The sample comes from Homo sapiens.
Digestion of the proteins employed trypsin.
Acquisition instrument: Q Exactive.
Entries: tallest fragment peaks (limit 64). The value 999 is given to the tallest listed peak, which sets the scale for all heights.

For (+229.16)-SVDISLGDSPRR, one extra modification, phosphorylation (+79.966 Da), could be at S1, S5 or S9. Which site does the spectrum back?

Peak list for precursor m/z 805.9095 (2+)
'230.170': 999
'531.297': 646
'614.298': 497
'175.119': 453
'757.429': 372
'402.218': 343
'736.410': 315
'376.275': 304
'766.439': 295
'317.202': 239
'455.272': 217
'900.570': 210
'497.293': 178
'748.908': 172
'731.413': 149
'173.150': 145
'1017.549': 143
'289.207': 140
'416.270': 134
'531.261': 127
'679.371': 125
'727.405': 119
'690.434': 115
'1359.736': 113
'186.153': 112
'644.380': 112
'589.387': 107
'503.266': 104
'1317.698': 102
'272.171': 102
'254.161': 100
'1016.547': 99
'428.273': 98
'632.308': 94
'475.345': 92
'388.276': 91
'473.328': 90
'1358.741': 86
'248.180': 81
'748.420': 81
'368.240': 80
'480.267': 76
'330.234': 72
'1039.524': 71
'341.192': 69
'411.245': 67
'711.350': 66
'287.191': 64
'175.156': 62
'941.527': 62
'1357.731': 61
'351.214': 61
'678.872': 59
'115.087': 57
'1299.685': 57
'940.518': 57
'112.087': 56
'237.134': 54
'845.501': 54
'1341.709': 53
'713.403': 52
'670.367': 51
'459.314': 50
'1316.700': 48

The modification is assigned to S9: (+229.16)-SVDISLGDS(+79.97)PRR. With the modification on S9 there is a fit to b5 at 731.413 and b8 at 1016.547; with it on S5 there is not. Judged by b1 at 317.202, b3 at 531.297 and b5 at 731.413, the fit is to S9 and not to S1.

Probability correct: 99%
Matched peaks: immonium R-NH3 = 112.09 | y1 = 175.12 | intact tag = 230.17 | a1 = 289.21 | b1 = 317.20 | a2 = 388.28 | y3-NH3 = 411.25 | b2 = 416.27 | y3 = 428.27 | y4-H3PO4 = 497.29 | b3 = 531.30 | b4 = 644.38 | b5-H2O = 713.40 | b5 = 731.41 | b8 = 1016.55